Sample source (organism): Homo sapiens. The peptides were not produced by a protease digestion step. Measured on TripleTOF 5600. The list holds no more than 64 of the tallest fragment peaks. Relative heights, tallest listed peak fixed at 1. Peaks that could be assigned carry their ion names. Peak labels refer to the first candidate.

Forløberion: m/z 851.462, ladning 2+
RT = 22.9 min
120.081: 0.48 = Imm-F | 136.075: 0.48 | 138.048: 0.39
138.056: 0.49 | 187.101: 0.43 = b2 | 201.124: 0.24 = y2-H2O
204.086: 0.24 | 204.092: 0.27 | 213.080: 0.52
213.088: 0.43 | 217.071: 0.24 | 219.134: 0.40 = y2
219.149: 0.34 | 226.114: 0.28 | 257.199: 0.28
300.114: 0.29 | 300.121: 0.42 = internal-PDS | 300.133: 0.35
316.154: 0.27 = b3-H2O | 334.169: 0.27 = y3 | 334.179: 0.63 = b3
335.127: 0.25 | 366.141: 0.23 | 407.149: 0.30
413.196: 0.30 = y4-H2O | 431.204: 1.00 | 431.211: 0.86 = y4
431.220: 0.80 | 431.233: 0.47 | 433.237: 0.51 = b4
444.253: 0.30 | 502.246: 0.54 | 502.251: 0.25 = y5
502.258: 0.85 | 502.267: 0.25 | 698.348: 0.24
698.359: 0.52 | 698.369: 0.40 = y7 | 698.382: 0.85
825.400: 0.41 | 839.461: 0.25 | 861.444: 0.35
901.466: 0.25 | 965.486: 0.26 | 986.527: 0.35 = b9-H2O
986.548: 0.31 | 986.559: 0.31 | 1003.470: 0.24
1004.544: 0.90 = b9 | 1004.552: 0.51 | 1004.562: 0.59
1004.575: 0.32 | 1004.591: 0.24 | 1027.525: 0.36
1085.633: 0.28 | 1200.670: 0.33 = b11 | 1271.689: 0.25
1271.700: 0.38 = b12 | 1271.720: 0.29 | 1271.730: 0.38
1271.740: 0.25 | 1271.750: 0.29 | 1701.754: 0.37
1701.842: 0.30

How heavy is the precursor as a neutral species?
1700.909 Da = 2 × (m/z − 1.00728).

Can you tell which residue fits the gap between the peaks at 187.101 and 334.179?
Peak-to-peak difference 147.078; matches phenylalanine (F), residue mass 147.068.

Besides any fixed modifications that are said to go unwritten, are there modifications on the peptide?
Modifications to report: none.

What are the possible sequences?
SVFVETNKVPVAPDSI
Reliability: 0.99

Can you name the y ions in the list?
y2, y3, y4, y5 and y7.